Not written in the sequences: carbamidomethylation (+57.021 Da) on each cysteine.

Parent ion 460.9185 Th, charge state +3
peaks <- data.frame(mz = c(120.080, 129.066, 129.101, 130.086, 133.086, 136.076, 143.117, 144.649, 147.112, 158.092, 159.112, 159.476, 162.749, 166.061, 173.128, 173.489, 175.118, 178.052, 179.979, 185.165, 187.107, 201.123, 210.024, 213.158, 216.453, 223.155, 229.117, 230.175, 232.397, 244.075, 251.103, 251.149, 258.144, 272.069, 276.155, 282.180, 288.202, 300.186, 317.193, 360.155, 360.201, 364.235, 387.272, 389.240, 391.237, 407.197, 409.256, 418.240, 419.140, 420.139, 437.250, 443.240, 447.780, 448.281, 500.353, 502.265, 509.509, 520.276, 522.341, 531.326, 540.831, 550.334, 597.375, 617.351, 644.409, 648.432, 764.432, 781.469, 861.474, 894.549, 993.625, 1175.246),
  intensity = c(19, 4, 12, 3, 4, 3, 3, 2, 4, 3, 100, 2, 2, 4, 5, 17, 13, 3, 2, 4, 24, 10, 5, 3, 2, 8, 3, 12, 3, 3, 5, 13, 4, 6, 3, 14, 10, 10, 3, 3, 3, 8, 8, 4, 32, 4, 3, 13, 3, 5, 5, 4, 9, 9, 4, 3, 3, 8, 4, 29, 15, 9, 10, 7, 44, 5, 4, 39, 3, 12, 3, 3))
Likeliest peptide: DYKIPFDLLEK
P(correct): 90%
Modified residues: none
Molecular formula: C66H101N13O19
Theoretical neutral mass: 1379.7337 Da
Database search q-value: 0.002
Protein: GRB10-interacting GYF protein 2 (Gigyf2, Q6Y7W8)
Neutral mass: 1379.734 Da
Ion assignments: 120.080 -> imm. F | 129.101 -> y1-18 | 130.086 -> y1-17 | 136.076 -> imm. Y | 147.112 -> y1 | 251.103 -> a2 | 258.144 -> y2-18 | 276.155 -> y2 | 389.240 -> y3 | 407.197 -> b3 | 502.265 -> b4-18 | 520.276 -> b4 | 617.351 -> y5 | 764.432 -> y6 | 861.474 -> y7
Probable co-eluting peptide: SVISVIHLITAAR [z=3] - 175.118 -> y1 | 187.107 -> b2 | 317.193 -> y3 | 418.240 -> y4 | 531.326 -> y5 | 644.409 -> y6 | 781.469 -> y7 | 894.549 -> y8 | 993.625 -> y9

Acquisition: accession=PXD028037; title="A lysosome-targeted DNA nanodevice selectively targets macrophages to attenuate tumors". Sample: Mus musculus. Proteolysis: trypsin. Acquired on Orbitrap Fusion Lumos with HCD.